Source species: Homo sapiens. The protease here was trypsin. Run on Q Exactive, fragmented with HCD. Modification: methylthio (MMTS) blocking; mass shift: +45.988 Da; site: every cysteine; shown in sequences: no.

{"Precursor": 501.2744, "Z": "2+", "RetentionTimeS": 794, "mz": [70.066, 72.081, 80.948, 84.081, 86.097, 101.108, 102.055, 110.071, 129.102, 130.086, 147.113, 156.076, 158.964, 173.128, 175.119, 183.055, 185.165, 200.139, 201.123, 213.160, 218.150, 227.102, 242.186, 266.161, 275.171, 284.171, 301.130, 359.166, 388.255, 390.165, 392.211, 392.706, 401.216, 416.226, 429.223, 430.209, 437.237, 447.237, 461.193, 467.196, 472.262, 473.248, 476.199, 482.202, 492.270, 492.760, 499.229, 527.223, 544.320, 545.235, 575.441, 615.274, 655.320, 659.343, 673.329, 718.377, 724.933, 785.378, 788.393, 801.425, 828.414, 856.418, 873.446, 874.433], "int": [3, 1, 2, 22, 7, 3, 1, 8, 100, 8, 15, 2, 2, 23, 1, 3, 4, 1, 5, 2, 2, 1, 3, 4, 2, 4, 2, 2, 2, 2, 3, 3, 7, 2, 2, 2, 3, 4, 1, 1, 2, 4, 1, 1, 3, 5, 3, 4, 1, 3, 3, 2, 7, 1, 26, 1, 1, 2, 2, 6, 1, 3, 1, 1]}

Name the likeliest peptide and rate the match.
SLKPEYHK, very high

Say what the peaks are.
70.066 immonium P, 84.081 immonium K-NH3, 86.097 immonium L/I, 101.108 immonium K, 102.055 immonium E, 110.071 immonium H, 129.102 y1-H2O, 130.086 y1-NH3, 147.113 y1, 173.128 a2, 201.123 b2, 266.161 y2-H2O, 284.171 y2, 390.165 internal PEY, 392.211 y6-H2O++, 392.706 y6-NH3++, 401.216 y6++, 429.223 y3-H2O, 430.209 y3-NH3, 447.237 y3, 492.270 parent-H2O++, 492.760 parent-NH3++, 527.223 internal PEYH, 655.320 y5-H2O, 673.329 y5, 718.377 b6, 801.425 y6

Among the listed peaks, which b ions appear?
b2 and b6.

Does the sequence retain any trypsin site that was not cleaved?
No.

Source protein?
PHD finger protein 3 (PHF3, Q92576), residues 188 to 195.